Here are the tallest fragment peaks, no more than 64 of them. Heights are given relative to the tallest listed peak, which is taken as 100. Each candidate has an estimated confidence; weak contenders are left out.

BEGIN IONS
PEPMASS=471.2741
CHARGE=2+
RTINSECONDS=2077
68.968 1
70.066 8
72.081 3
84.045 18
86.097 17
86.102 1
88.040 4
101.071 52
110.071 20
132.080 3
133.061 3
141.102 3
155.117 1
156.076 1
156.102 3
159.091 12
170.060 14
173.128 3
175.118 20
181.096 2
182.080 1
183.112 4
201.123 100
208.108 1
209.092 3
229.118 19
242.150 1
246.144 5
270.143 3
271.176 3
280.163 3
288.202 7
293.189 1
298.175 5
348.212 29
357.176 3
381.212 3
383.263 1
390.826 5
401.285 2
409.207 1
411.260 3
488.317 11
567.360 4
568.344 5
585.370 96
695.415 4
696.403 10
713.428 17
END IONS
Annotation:
- 201.123: a2
- 585.370: y5
- 101.071: immonium Q
- 348.212: y6-H2O++
- 175.118: y1
- 229.118: b2
- 84.045: immonium Q-NH3
- 713.428: y6
- 86.097: immonium L/I
- 488.317: y4
- 696.403: y6-NH3
- 70.066: immonium P
- 288.202: y2
- 568.344: y5-NH3
- 298.175: int. PSL
- 88.040: a1
- 567.360: y5-H2O
- 695.415: y6-H2O
- 357.176: b3
- 271.176: y2-NH3
- 411.260: int. PSLI
- 280.163: int. PSL-H2O
- 401.285: y3
- 242.150: int. IQ
- 293.189: y5++
Matches:
1. DIQPSLIR | 99%
Modifications: none; Elemental formula: C41H72N12O13; Precursor error: -0.6 ppm; Bond coverage: 6 of 7

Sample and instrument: Organism of origin: Xenopus laevis. Cleavage enzyme: trypsin. Instrument: Q Exactive Plus.